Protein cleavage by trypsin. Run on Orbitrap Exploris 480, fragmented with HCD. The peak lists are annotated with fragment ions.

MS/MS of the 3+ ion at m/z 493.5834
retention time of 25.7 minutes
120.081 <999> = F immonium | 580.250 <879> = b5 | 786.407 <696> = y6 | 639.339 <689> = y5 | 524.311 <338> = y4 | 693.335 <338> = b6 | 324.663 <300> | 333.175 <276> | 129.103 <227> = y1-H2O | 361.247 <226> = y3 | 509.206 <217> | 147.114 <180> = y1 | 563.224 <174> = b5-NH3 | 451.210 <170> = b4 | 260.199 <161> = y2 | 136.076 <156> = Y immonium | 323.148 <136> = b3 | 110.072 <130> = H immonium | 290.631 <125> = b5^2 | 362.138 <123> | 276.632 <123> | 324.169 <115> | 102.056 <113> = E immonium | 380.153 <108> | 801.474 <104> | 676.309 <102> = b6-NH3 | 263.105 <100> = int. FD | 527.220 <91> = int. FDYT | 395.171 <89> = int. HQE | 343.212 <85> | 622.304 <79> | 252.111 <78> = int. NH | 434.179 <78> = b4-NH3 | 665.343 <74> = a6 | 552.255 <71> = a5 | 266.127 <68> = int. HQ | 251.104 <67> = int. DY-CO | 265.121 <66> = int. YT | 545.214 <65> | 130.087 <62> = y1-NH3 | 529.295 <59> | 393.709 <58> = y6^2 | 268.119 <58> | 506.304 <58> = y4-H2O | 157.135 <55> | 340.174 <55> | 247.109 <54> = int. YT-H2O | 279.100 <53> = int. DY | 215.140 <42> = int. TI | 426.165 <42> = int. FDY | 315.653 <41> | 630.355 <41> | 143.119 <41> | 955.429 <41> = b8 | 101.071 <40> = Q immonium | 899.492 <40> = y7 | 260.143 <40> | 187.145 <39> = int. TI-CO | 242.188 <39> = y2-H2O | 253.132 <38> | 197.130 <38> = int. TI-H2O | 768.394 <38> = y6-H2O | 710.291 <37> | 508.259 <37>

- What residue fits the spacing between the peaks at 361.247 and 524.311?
  The gap comes to 163.064. The residue that fits is tyrosine (Y), residue mass 163.063.

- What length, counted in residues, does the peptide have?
  Its length is 12 residues.

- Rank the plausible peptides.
  1) ANHQELFDYTIK 99%

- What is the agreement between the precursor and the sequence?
  Expected m/z 493.5807; deviation +5.6 ppm.

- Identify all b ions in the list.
  b3, b4, b5, b6 and b8.

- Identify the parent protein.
  Ferredoxin oxidoreductase (GFC01_08280, A0A6N7IS17, Desulfofundulus thermobenzoicus), residues 148 to 159 (not unique: other genes encoding it, 1).

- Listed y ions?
  y1, y2, y3, y4, y5, y6 and y7.